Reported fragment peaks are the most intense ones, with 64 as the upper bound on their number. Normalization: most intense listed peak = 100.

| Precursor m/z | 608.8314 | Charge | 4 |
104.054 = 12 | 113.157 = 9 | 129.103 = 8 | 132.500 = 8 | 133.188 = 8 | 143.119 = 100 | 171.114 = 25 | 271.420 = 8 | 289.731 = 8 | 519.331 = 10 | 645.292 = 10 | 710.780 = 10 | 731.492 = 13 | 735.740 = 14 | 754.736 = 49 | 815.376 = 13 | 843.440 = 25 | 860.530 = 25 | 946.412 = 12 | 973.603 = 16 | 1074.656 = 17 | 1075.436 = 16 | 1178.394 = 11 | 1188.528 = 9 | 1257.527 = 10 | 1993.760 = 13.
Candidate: AVGGEDRQTAMELTIEVLKMLK
Estimated confidence: strong, 90%
Chemical formula: C104H182N28O34S2
Calculated mass: 2431.2815 Da
Precursor mass error: +6.2 ppm
Explained intensity: 60%
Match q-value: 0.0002
Neutral mass: 2431.296 Da
Order taken from the database: A1-V2, G3-L13, V17-L18, K19-K22
Ion assignments: 519.331: y4, 731.492: y6, 860.530: y7, 973.603: y8, 1074.656: y9, 754.736: y20(3+), 171.114: b2, 129.103: y1-H2O, 143.119: a2, 104.054: Imm-M

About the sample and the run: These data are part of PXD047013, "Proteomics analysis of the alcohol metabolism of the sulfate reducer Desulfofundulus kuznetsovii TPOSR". The biological material was derived from Desulfofundulus sp. TPOSR. Recorded for this sample: strain: TPOSR (DSM 110707); genome: GCF_011393055.1; material: cells; treatment: lactate (20 mM) as electron donor; time: mid-exponential phase. The digesting enzyme was trypsin. Spectra were recorded on Orbitrap Exploris 480 using HCD fragmentation.